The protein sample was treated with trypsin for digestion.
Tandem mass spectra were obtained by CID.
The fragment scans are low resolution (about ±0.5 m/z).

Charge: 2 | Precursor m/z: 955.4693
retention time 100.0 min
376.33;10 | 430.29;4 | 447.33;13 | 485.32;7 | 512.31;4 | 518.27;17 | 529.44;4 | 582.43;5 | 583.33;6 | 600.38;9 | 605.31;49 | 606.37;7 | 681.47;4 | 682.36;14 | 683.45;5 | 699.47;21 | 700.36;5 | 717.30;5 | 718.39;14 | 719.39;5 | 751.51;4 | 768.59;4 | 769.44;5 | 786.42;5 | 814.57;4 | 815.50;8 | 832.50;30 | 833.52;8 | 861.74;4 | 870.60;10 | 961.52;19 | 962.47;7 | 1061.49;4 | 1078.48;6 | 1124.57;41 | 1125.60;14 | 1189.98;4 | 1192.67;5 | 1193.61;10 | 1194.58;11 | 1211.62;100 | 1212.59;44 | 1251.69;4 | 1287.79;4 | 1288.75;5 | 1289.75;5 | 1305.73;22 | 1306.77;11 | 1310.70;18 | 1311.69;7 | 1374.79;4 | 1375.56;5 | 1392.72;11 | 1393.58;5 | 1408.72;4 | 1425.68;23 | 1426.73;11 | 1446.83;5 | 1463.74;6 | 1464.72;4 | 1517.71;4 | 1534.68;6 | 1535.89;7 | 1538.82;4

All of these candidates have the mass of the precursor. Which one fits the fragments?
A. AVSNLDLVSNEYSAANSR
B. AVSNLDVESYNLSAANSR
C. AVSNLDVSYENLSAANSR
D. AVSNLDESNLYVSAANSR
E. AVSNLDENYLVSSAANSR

Which one? C, AVSNLDVSYENLSAANSR. Count the b and y ions that match: 16 for A, 22 for B, 24 for C, 15 for D and 15 for E.

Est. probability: 99%
Peak annotations: {"y3+": 376.33, "y4-NH3+": 430.29, "y4+": 447.33, "b5+": 485.32, "y5+": 518.27, "b6-H2O+": 582.43, "b6-NH3+": 583.33, "b6+": 600.38, "y6+": 605.31, "b7-H2O+": 681.47, "b7-NH3+": 682.36, "b7-NH3+ 13C": 683.45, "b7+": 699.47, "y7+": 718.39, "y7+ 13C": 719.39, "b8-H2O+": 768.59, "b8-NH3+": 769.44, "b8+": 786.42, "y8-NH3+": 815.50, "y8+": 832.50, "y8+ 13C": 833.52, "y16++": 870.60, "y9+": 961.52, "y9+ 13C": 962.47, "b10-NH3+": 1061.49, "b10+": 1078.48, "y10+": 1124.57, "y10+ 13C": 1125.60, "b11+": 1192.67, "y11-H2O+": 1193.61, "y11-NH3+": 1194.58, "y11+": 1211.62, "y11+ 13C": 1212.59, "b12-H2O+": 1287.79, "b12-NH3+": 1288.75, "b12-NH3+ 13C": 1289.75, "b12+": 1305.73, "b12+ 13C": 1306.77, "y12+": 1310.70, "y12+ 13C": 1311.69, "b13-H2O+": 1374.79, "b13+": 1392.72, "b13+ 13C": 1393.58, "y13-NH3+": 1408.72, "y13+": 1425.68, "y13+ 13C": 1426.73, "b14-NH3+": 1446.83, "b14+": 1463.74, "b14+ 13C": 1464.72, "b15-NH3+": 1517.71, "b15+": 1534.68, "y14+": 1538.82}